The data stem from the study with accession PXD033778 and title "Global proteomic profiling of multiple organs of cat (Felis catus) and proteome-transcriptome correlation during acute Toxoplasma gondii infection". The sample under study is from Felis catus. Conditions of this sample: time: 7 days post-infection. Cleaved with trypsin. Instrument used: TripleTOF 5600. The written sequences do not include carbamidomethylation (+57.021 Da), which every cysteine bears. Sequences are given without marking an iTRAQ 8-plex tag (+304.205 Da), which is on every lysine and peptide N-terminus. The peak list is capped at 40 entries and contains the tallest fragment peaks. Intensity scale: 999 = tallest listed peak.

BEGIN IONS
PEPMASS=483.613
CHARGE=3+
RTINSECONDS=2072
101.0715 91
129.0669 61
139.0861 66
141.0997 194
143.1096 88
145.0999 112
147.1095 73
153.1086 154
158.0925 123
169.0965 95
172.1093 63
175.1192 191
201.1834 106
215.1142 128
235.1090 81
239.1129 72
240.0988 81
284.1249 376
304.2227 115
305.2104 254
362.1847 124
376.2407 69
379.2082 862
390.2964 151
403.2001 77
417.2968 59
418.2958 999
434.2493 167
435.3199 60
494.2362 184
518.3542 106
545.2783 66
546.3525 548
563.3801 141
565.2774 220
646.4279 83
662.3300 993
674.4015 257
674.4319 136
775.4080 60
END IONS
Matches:
* LQQLPADFGR	fairly confident
Mods: only the fixed ones
Theoretical neutral mass: 1447.8090 Da
Intensity explained: 75%
Protein's organism: Felis catus
Measured neutral mass: 1447.817 Da
Order not fixed by the main ion series: F8-G9
Peak identities: 418.2958 b1; 662.3300 y6; 379.2082 y3; 546.3525 b2; 284.1249 int(PAD); 674.4015 b3; 305.2104 whole tag; 565.2774 y5; 175.1192 y1; 494.2362 y4; 390.2964 a1; 215.1142 y2-NH3; 362.1847 y3-NH3; 158.0925 y1-NH3; 518.3542 a2; 169.0965 int(PA); 101.0715 imm Q; 646.4279 a3; 239.1129 y4-NH3²⁺; 775.4080 y7